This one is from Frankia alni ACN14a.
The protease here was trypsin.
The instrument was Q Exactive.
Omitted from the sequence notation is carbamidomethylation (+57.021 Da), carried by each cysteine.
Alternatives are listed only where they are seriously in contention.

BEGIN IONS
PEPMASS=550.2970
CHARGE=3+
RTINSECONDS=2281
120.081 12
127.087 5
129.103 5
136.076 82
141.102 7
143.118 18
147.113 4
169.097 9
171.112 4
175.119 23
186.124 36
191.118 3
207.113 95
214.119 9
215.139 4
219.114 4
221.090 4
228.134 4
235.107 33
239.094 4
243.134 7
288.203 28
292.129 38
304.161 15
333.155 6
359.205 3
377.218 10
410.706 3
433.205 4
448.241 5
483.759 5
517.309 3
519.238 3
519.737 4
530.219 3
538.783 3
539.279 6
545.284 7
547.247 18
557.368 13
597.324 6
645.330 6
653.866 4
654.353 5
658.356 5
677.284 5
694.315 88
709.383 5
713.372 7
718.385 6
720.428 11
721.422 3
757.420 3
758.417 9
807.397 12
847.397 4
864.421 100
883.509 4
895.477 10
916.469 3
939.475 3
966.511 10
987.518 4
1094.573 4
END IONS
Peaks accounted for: 175.119 (y1 +R); 288.203 (y2 +L); 645.330 (y5 +NQD); 758.417 (y6 +L); 895.477 (y7 +H); 448.241 (y7(2+)); 966.511 (y8 +A); 483.759 (y8(2+)); 1094.573 (y9 +Q); 597.324 (y10(2+) +V); 653.866 (y11(2+) +L); 718.385 (y12(2+) +E); 214.119 (b2 +NV); 538.783 (y9-18(2+)); 539.279 (y9-17(2+)); 709.383 (y12-18(2+)); 987.518 (b9-17); 186.124 (a2)
What it could be:
* NVELVQAHLNQDLR (prob. 99%)
Chemical formula: C70H117N23O23; Theoretical neutral mass: 1647.8693 Da; Mass error: -0.1 ppm; Share of listed intensity explained: 21%; Bond coverage: 10 of 13; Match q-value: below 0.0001; Organism: Frankia alni; Observed mass: 1647.869 Da; Order not fixed by the main ion series: N1-V2, N10-D12
Apparently also in the isolation window: AYGIFNEER [z=2] - 235.107 (b2); 292.129 (b3); 304.161 (y2); 433.205 (y3); 547.247 (y4); 694.315 (y5); 807.397 (y6); 864.421 (y7)